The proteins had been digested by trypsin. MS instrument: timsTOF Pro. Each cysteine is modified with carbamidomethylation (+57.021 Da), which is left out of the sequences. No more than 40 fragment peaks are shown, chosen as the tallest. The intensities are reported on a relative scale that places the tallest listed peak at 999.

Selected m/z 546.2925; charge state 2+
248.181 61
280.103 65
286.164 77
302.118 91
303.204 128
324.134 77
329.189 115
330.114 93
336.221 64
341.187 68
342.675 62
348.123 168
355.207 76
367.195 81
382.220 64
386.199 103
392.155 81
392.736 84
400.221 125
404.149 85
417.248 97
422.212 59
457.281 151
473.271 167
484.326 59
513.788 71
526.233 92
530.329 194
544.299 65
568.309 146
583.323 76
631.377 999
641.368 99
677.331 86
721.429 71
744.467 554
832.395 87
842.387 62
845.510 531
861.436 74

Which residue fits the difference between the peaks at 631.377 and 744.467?
The interval measures 113.090 and matches leucine or isoleucine (L/I), residue mass 113.084.

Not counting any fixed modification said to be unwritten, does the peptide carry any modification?
None.

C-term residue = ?
Lysine (K).

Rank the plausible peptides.
- DMTITLNGVK, 0.99

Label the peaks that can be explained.
303.204 (y3); 330.114 (b3-H2O); 348.123 (b3); 400.221 (y4-NH3); 417.248 (y4); 530.329 (y5); 631.377 (y6); 744.467 (y7); 845.510 (y8)

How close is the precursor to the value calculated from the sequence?
Against the calculated m/z of 546.2919, the error is +1.1 ppm.